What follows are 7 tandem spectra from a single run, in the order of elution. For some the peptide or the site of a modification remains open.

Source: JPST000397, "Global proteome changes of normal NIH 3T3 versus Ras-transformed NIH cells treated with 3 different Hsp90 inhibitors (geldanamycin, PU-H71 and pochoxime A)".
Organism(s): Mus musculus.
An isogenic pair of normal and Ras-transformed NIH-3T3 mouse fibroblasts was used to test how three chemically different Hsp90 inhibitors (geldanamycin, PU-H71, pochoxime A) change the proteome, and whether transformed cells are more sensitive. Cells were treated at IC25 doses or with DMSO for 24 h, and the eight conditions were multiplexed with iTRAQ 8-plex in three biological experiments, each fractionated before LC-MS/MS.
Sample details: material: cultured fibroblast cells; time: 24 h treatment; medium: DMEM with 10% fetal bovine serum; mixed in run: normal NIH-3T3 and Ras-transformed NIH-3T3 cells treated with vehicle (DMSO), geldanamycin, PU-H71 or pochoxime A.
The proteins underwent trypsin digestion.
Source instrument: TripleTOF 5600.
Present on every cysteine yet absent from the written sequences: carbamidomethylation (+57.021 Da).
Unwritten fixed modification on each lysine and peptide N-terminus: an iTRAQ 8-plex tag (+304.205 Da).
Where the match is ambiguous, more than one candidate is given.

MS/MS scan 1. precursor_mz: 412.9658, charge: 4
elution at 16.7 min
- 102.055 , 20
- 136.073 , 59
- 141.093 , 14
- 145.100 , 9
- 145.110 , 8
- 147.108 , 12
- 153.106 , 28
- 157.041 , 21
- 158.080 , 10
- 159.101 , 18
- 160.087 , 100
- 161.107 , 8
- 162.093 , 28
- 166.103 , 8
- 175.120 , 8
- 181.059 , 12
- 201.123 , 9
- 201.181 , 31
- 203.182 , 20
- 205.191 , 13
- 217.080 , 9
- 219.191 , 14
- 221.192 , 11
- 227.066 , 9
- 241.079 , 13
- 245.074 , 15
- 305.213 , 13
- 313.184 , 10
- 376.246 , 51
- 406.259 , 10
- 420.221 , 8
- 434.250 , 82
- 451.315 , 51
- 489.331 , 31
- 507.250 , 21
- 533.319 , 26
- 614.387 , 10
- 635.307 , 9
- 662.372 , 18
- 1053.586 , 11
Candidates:
1. EVEEDEYK (99%)
From protein: Endoplasmin (Hsp90b1, P08113) | Protein positions: 349-356
Assigned peaks: 434.250 b1, 136.073 imm(Y), 451.315 y1, 533.319 b2, 102.055 imm(E), 662.372 b3, 305.213 cleaved tag, 614.387 y2, 406.259 a1

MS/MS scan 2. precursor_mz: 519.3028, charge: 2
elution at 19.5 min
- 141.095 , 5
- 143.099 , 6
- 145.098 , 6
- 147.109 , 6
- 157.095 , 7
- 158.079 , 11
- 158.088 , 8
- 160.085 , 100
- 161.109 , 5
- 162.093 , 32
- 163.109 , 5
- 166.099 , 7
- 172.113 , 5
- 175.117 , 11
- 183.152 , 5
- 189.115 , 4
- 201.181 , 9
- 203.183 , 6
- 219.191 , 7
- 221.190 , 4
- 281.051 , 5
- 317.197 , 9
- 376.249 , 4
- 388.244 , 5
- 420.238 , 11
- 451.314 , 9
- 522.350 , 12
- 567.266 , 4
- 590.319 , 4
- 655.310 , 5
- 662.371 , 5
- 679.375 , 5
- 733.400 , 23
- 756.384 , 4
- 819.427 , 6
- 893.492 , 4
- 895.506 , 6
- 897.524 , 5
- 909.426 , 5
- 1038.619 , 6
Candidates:
1. AMTALAR (60%)
2. AGM(ox)VALR (30%)
Assigned peaks, taking the likeliest candidate: 175.117 y1, 679.375 b4, 662.371 y6, 376.249 b1, 590.319 b3-18

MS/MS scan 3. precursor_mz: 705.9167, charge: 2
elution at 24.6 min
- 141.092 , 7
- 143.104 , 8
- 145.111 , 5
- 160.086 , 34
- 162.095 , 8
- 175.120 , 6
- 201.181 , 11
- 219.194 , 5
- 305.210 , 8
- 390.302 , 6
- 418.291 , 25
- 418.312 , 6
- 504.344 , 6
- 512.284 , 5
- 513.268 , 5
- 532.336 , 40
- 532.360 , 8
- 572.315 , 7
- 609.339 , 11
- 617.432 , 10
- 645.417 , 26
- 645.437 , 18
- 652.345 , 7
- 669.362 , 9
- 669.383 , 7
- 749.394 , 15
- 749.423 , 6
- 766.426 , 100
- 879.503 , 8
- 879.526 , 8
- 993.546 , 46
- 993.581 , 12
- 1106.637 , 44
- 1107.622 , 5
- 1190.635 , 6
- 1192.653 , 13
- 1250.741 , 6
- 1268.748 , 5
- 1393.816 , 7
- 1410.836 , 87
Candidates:
1. INIPPPSVNR (99%)
From protein: Vigilin (Hdlbp, Q8VDJ3) | Protein positions: 256-265
Assigned peaks: 766.426 y7, 1410.836 prec, 993.546 y9, 532.336 b2, 645.417 b3, 418.291 b1, 749.394 y7-17, 617.432 a3, 669.362 y6, 305.210 cleaved tag, 879.503 y8, 572.315 y5, 652.345 y6-17, 175.120 y1, 390.302 a1, 504.344 a2

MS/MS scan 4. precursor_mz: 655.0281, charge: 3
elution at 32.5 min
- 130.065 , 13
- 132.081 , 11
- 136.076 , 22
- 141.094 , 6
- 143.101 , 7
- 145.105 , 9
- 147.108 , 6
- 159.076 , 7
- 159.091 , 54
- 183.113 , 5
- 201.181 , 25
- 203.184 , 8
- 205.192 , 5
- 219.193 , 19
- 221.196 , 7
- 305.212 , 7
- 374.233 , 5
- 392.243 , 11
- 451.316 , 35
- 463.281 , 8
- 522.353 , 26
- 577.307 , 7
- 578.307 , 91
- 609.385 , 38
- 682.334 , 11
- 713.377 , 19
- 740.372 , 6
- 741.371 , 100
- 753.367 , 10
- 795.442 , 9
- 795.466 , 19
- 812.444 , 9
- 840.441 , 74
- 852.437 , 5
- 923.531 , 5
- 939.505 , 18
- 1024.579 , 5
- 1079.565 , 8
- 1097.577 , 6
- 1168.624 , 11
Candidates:
1. SADYVVTGAWSAK (99%)
From protein: Phosphoserine aminotransferase (Psat1, Q99K85) | Protein positions: 98-110
Assigned peaks: 741.371 b4, 578.307 b3, 840.441 b5, 159.091 imm(W), 609.385 y3, 451.316 y1, 522.353 y2, 136.076 imm(Y), 795.466 y4, 713.377 a4, 939.505 b6, 392.243 b1, 1168.624 b9, 812.444 a5, 1079.565 b8-18, 463.281 b2, 305.212 cleaved tag, 159.076 internal TG, 1097.577 b8, 1024.579 y7, 923.531 y6

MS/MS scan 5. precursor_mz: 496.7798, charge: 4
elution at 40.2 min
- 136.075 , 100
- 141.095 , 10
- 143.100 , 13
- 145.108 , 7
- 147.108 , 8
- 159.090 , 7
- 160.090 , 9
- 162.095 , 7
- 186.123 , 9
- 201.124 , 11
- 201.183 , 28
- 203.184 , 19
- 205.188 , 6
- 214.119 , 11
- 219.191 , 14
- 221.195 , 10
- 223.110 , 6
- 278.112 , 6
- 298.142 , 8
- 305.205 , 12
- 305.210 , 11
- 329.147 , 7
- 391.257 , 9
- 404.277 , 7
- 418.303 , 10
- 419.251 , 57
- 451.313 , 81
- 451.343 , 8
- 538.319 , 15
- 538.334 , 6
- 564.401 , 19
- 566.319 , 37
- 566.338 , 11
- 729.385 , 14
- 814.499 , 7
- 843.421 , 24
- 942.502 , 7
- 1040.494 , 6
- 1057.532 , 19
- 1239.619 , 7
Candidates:
1. NFYNVDISYLK (99%)
From protein: Cathepsin B (Ctsb, P10605) | Protein positions: 46-56
Assigned peaks: 136.075 imm(Y), 451.313 y1, 419.251 b1, 566.319 b2, 843.421 b4, 1057.532 b6, 564.401 y2, 729.385 b3, 305.210 cleaved tag, 214.119 internal NV, 201.124 internal IS, 391.257 a1, 186.123 internal NV-28, 814.499 y4, 942.502 b5, 1239.619 b8-18, 329.147 internal NVD, 538.334 a2, 278.112 internal YN, 1040.494 b6-17

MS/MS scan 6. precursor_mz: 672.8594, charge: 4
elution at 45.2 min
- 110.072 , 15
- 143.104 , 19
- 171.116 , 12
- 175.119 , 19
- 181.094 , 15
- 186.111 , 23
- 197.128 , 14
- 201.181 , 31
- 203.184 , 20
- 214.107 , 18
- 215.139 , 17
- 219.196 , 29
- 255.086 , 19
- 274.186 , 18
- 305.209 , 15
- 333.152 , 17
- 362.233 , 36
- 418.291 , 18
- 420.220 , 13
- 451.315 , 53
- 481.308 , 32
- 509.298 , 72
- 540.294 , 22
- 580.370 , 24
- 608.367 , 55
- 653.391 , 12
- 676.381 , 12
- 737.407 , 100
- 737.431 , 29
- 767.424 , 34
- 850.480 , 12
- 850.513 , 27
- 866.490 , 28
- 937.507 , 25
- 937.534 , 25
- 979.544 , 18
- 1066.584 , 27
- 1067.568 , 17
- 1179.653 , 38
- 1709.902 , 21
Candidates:
1. GFVEIEPTFGQLEAVNLHEVR (99%)
From protein: Platelet-derived growth factor receptor alpha (Pdgfra, P26618) | Protein positions: 313-333
Assigned peaks: 737.407 b4, 509.298 b2, 608.367 b3, 1179.653 y10, 362.233 b1, 767.424 y6, 481.308 a2, 866.490 y7, 850.513 b5, 1066.584 y9, 937.534 y8, 580.370 a3, 540.294 y4, 1709.902 y15, 175.119 y1, 979.544 b6, 274.186 y2, 110.072 imm(H)

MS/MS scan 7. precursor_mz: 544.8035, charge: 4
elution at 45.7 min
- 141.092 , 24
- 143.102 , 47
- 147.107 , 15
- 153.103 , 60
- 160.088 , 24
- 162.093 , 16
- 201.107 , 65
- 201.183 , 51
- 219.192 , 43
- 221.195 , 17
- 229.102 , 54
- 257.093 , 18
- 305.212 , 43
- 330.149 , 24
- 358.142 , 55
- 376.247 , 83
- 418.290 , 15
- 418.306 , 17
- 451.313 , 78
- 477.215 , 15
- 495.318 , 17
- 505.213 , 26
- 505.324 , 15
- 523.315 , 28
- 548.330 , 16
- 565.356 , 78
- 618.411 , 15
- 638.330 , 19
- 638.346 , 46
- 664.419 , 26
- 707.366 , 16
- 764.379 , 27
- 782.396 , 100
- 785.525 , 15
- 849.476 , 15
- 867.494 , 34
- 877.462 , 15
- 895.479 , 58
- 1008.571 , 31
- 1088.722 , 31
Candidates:
1. AFDSGIIPMEFVNK (99%)
From protein: ATP-citrate synthase (Acly, Q91V92) | Protein positions: 939-952
Assigned peaks: 782.396 b5, 376.247 b1, 451.313 y1, 565.356 y2, 895.479 b6, 358.142 internal PME, 638.346 b3, 305.212 cleaved tag, 1008.571 b7, 523.315 b2, 764.379 b5-18, 664.419 y3, 495.318 a2, 707.366 b4-18, 548.330 y2-17, 877.462 b6-18